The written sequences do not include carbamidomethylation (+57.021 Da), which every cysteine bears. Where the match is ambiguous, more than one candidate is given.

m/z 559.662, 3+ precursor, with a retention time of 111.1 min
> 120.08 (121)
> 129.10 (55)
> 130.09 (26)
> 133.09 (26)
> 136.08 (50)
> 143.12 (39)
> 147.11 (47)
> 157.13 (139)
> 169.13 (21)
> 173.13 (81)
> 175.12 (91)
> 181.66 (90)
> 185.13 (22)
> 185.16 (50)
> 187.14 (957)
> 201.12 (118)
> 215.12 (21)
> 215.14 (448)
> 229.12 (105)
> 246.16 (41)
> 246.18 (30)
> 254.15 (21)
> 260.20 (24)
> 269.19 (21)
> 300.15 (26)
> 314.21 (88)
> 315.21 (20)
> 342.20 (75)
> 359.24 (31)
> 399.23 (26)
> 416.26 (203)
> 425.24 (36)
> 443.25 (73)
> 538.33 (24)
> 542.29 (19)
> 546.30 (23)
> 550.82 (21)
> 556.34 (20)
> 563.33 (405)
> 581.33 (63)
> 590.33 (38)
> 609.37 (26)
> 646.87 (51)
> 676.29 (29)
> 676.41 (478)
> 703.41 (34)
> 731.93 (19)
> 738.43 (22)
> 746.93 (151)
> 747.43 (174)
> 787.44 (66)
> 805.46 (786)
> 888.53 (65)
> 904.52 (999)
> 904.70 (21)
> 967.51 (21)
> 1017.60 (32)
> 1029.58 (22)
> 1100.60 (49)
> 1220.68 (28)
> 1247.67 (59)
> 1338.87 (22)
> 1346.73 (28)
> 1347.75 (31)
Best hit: AISLIGRPLYEAFVK
Match confidence: 0.90
Alternatives: none in contention
Cleavages seen: 6 of 14
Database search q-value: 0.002
Source protein: UDP-galactopyranose mutase (glf, P9WIQ1)
Position in protein: 145-159
Precursor neutral mass: 1675.964 Da
Residues the ladder does not order: A1-I2, G6-F13
Peak identities:
* 120.08 = imm(F)
* 129.10 = y1-H2O
* 130.09 = y1-NH3
* 136.08 = imm(Y)
* 147.11 = y1
* 157.13 = a2
* 185.13 = b2
* 246.18 = y2
* 254.15 = b3-H2O
* 590.33 = y10(2+)
* 646.87 = y11(2+)
* 703.41 = y12(2+)
* 746.93 = y13(2+)
* 747.43 = y13(2+) M+1
Probable co-eluting peptide: TLVELFGLAR, charge 2, m/z 559.83; its peaks: y1 175.12, b2 215.14, y2 246.16, b3 314.21, y3 359.24, y4 416.26, b4 443.25, y5 563.33, y6 676.41, y7 805.46, y8 904.52, y9 1017.60

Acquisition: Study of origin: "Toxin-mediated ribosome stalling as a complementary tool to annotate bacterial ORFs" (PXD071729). Sample species: Mycobacterium tuberculosis H37Rv. Protease: trypsin. Instrument used: Orbitrap Eclipse.